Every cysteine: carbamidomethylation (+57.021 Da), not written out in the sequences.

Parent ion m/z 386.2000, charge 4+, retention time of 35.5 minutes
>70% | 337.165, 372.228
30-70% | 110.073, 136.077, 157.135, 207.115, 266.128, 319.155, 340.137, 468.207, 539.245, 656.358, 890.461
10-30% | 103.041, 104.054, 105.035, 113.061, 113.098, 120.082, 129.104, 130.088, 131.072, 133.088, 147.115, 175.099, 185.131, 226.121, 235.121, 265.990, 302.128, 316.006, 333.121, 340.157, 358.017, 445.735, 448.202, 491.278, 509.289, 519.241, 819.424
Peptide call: HQAMAIAYFHPQK - firm, 99%
Error: +6.5 ppm
Protein match: tRNA (uracil-5-)-methyltransferase homolog A (TRMT2A, Q8IZ69)
Location: 324-336
Species: Homo sapiens
Neutral mass: 1540.771 Da
Residues whose order the peaks leave open: H1-Q2, P11-Q12
Ion assignments: 104.054 is Imm-M, 110.073 is Imm-H, 120.082 is Imm-F, 129.104 is y1-H2O, 130.088 is y1-NH3, 136.077 is Imm-Y, 147.115 is y1, 157.135 is AI-CO internal, 185.131 is AI internal, 226.121 is PQ internal, 235.121 is HP internal, 266.128 is b2, 319.155 is b3-H2O, 337.165 is b3, 372.228 is y3, 445.735 is y7++, 448.202 is YFH internal, 468.207 is b4, 491.278 is y4-H2O, 509.289 is y4, 519.241 is AYFH internal, 539.245 is b5, 656.358 is y5, 819.424 is y6, 890.461 is y7

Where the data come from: Sample from Homo sapiens. Sample conditions: strain: HEK293; material: cells; fraction: 01. Enzyme: trypsin. These are HCD spectra.